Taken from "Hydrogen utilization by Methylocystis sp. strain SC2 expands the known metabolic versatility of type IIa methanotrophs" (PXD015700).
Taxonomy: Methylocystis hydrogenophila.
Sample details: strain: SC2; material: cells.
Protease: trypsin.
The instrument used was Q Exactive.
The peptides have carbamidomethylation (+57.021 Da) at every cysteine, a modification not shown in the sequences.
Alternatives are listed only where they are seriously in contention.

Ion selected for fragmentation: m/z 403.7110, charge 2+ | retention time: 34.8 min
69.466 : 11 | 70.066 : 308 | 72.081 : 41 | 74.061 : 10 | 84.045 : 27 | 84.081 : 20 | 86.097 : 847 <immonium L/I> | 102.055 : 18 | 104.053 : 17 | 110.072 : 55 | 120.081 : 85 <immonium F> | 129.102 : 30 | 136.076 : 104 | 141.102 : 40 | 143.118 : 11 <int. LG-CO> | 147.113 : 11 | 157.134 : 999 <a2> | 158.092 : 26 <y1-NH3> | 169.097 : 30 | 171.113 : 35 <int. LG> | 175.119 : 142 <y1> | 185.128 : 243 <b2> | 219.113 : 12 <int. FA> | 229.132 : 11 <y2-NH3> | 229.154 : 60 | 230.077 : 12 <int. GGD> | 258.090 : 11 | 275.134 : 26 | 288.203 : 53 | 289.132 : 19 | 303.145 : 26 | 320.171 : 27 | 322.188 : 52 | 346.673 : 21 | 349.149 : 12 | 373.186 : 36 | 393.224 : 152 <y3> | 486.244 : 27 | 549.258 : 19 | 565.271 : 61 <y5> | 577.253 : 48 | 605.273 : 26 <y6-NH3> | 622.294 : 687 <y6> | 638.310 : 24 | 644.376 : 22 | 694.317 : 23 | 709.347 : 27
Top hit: ALGGDFAR - highly likely
Molecular formula: C35H55N11O11
Calculated monoisotopic mass: 805.4083 Da
Error: -1.0 ppm
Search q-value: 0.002